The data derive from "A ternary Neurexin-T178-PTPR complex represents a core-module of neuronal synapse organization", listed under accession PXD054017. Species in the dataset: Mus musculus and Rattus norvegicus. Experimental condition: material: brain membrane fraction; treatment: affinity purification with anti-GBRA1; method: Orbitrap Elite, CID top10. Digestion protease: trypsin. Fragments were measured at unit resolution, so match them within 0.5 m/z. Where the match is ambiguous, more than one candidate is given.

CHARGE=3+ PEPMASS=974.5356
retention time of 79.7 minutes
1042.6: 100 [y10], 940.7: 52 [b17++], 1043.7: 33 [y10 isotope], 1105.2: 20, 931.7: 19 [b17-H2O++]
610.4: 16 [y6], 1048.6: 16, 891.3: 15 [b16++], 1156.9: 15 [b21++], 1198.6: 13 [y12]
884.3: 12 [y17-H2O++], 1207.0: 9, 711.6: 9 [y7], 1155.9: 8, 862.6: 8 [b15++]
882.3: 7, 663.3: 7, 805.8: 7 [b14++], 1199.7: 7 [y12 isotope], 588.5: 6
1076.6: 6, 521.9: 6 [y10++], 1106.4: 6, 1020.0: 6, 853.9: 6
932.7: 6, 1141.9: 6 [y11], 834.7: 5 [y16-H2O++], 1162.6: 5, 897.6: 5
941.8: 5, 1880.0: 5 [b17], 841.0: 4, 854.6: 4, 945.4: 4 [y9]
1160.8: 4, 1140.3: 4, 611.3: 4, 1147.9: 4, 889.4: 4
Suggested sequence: RELNN(deam)EILGPVVQFLGVPYATPPLGAR
Confidence: 30%
Lower-ranked matches: RELN(deam)NEILGPVVQFLGVPYATPPLGAR [30%]; RELNNEILGPVVQ(deam)FLGVPYATPPLGAR [20%]; another sequence or form [20%]
Same sequence; the site is what is uncertain.